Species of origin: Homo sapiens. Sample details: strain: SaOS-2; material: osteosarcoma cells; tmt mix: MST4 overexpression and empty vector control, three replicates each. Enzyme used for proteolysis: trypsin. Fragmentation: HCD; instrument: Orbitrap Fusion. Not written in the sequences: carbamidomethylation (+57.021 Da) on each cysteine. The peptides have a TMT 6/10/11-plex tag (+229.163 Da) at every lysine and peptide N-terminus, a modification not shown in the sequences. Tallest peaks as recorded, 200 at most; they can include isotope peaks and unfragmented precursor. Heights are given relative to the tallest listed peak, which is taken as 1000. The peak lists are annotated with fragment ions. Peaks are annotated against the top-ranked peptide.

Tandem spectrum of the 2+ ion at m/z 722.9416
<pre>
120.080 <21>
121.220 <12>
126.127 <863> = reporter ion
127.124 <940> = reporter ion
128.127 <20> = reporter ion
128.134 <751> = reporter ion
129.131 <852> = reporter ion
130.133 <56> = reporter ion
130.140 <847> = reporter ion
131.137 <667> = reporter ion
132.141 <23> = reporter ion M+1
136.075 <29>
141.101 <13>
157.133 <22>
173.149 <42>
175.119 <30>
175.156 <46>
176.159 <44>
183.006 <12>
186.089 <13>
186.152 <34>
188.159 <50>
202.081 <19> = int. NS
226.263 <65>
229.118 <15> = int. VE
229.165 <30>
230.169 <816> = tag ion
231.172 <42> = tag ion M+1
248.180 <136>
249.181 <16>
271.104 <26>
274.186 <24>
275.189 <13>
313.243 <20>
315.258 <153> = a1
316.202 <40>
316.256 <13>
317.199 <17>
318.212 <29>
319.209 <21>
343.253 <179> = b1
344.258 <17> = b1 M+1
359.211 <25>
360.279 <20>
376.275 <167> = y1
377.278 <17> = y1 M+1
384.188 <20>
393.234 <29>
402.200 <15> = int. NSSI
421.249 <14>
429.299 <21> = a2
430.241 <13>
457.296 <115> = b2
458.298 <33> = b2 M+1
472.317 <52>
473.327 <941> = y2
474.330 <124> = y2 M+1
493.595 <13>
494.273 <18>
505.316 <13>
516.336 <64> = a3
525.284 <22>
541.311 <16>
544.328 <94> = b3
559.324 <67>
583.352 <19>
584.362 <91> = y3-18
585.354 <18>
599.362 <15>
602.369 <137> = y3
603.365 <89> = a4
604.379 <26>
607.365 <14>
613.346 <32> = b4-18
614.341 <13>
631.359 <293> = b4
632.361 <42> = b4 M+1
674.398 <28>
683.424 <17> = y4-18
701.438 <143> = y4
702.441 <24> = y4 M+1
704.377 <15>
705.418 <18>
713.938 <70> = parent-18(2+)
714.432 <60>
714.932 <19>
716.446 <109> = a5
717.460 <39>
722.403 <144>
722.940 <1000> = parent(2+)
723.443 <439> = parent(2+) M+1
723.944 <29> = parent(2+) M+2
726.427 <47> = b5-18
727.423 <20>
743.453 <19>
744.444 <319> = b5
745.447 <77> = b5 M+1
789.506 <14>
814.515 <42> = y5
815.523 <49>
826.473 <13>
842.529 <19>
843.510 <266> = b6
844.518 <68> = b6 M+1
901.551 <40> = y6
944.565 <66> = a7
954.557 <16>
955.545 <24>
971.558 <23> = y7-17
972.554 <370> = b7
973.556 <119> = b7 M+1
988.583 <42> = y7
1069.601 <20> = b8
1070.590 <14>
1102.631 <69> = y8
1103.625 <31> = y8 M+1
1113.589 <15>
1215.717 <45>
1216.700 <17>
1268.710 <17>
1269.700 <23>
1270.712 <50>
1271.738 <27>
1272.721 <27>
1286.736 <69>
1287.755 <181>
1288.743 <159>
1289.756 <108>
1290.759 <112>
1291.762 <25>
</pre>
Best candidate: LNSSIVEPK
Confidence: secure, 99%
PTMs: only the fixed ones; Monoisotopic mass: 1443.8703 Da; Bonds covered: 8 of 8; Protein: Nuclear factor NF-kappa-B p100 subunit (NFKB2, Q00653); Residues: 20-28